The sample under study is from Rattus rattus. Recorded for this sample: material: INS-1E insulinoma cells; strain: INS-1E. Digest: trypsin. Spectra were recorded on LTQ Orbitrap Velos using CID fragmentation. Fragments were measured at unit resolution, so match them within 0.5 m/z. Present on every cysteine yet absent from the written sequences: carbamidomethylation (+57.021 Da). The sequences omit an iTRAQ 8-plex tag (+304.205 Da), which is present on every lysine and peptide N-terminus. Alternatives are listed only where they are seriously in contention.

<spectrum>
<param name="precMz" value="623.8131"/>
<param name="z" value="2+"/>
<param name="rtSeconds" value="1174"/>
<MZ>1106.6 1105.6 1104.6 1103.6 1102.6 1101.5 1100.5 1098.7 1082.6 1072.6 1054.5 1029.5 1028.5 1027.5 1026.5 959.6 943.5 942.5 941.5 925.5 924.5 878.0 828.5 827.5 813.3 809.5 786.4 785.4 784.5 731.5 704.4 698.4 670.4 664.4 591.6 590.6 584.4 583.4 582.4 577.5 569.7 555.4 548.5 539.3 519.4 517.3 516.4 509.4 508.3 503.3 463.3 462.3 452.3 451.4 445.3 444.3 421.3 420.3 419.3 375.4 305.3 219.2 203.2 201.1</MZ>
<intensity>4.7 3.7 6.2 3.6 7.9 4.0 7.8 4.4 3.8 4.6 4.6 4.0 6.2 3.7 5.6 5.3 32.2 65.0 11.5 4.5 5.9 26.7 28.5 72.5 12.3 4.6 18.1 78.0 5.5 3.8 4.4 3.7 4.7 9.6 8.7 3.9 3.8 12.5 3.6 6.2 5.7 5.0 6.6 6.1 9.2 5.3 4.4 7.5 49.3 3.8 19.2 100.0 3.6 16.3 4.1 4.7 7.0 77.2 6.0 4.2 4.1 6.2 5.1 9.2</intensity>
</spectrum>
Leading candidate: DYSDSSLR - confident
Formula: C45[13C]7H83N14[15N]O20 | Theoretical neutral mass: 1245.6144 Da | Error: -2.2 ppm | Matched intensity: 54% | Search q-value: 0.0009 | Source protein: Tankyrase 1 binding protein 1 (Tnks1bp1, D3ZF26) | Protein positions: 948-955 | Neutral mass: 1245.612 Da
Peak assignments: 462.3 y4+, 785.4 b4+, 420.3 b1+, 827.5 y7+, 828.5 y7+ isotope, 463.3 y4+ isotope, 786.4 b4+ isotope, 583.4 b2+, 941.5 b6-H2O+, 664.4 y6+, 421.3 b1+ isotope, 577.5 y5+, 959.6 b6+, 555.4 a2+, 670.4 b3+, 444.3 y4-H2O+, 1072.6 b7+, 1054.5 b7-H2O+, 375.4 y3+, 584.4 b2+ isotope